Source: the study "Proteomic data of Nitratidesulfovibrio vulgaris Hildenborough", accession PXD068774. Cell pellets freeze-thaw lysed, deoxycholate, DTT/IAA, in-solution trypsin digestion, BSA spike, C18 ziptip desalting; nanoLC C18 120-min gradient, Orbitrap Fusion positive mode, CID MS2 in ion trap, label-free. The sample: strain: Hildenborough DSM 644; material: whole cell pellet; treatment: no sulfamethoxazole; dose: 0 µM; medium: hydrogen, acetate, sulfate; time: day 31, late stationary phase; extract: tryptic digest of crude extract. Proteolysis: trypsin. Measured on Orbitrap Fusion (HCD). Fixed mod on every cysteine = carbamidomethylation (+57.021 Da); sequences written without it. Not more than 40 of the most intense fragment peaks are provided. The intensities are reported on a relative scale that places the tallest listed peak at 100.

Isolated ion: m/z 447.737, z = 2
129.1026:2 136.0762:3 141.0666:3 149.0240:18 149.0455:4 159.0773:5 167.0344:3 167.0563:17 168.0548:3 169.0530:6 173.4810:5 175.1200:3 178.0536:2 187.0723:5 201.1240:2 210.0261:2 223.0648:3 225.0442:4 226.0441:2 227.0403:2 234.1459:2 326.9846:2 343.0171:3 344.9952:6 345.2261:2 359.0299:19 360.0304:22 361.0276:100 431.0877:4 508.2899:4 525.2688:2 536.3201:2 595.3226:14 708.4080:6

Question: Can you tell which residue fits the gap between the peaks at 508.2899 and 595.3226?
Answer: A difference of 87.0327 is observed; it matches serine (S), residue mass 87.0320.

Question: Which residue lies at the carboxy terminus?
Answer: Arginine (R).

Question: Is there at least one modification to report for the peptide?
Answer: None to report.

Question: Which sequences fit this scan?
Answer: GELSYLGR 0.99

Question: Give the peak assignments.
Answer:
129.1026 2 unknown
136.0762 3 immonium Y
141.0666 3 unknown
149.0240 18 unknown
149.0455 4 unknown
159.0773 5 a2
167.0344 3 unknown
167.0563 17 unknown
168.0548 3 unknown
169.0530 6 unknown
173.4810 5 unknown
175.1200 3 y1
178.0536 2 unknown
187.0723 5 b2
201.1240 2 unknown
210.0261 2 unknown
223.0648 3 unknown
225.0442 4 unknown
226.0441 2 unknown
227.0403 2 unknown
234.1459 2 unknown
326.9846 2 unknown
343.0171 3 unknown
344.9952 6 unknown
345.2261 2 y3
359.0299 19 unknown
360.0304 22 unknown
361.0276 100 unknown
431.0877 4 unknown
508.2899 4 y4
525.2688 2 unknown
536.3201 2 unknown
595.3226 14 y5
708.4080 6 y6

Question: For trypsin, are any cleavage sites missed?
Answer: No missed sites.

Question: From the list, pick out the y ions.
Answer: y1, y3, y4, y5 and y6.

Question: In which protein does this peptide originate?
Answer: indole-3-glycerol-phosphate synthase (trpC, Q72EV0), residues 93 to 100.